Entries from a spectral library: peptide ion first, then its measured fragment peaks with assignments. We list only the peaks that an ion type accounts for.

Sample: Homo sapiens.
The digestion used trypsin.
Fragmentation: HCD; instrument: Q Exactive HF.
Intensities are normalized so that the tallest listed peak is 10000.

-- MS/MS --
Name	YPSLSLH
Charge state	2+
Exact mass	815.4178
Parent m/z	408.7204
60.045 | 512 <imm. S>; 70.066 | 10000 <imm. P>; 86.097 | 9092 <imm. L/I>; 110.072 | 2155 <imm. H>; 136.076 | 8774 <imm. Y>
156.078 | 4922 <y(1)>; 157.098 | 368 <internal PS-CO>; 173.130 | 648 <internal SL-CO>; 185.094 | 815 <internal PS>; 201.124 | 648 <internal SL>
233.131 | 752 <a(2)>; 261.124 | 334 <b(2)>; 269.162 | 790 <y(2)>; 327.186 | 4192 <y(6)(2+)>; 356.198 | 819 <y(3)>
469.277 | 824 <y(4)>; 556.314 | 2262 <y(5)>; 653.363 | 762 <y(6)>
Confidence: 0.95
Alternative assignments: YPSLSIH, 0.05